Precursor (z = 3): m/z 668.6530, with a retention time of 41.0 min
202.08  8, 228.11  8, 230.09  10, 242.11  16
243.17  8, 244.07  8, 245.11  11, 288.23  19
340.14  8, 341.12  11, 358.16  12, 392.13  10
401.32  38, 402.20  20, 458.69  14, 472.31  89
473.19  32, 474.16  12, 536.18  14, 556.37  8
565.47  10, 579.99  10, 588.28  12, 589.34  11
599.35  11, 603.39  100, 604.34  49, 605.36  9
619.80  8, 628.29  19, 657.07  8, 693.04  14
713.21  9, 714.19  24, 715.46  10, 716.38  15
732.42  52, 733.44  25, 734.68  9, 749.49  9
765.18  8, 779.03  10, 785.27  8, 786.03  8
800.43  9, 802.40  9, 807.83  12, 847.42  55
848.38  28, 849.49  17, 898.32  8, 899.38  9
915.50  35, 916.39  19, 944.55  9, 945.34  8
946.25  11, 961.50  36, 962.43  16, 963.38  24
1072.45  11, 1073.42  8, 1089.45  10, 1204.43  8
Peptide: LKDNQNSDQNDEMALIR (prob. 0.99)
Calculated mass: 2002.9378 Da; Share of listed intensity explained: 58%; Cleavages seen: 12 of 16; Protein's organism: Arabidopsis thaliana; Specificity: one end was not made by the enzyme
Explained peaks: y2 = 288.23 | y3 = 401.32 | y4 = 472.31 | y5 = 603.39 | y6 = 732.42 | y7 = 847.42 | y8 = 961.50 | y9 = 1089.45 | y10 = 1204.43 | y16++ = 946.25 | b2 = 242.11 | b5 = 599.35 | b7 = 800.43 | b8++ = 458.69 | b14++ = 802.40 | b16++ or b8 = 915.50 | y4 13C = 473.19 | y5 13C = 604.34 | y6 13C = 733.44 | y7 13C = 848.38 | y8 13C = 962.43

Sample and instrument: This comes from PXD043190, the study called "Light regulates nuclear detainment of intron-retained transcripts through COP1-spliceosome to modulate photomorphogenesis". The origin of the sample is Arabidopsis thaliana. Experimental condition: genotype: DCS6 overexpression (YFP tag); treatment: immunoprecipitation bait DCS6 (YFP tag). Digestion was done with trypsin. For these measurements the instrument was Orbitrap Fusion and fragmentation was done by HCD. Fragment masses are of low resolution, good to about 0.5 m/z.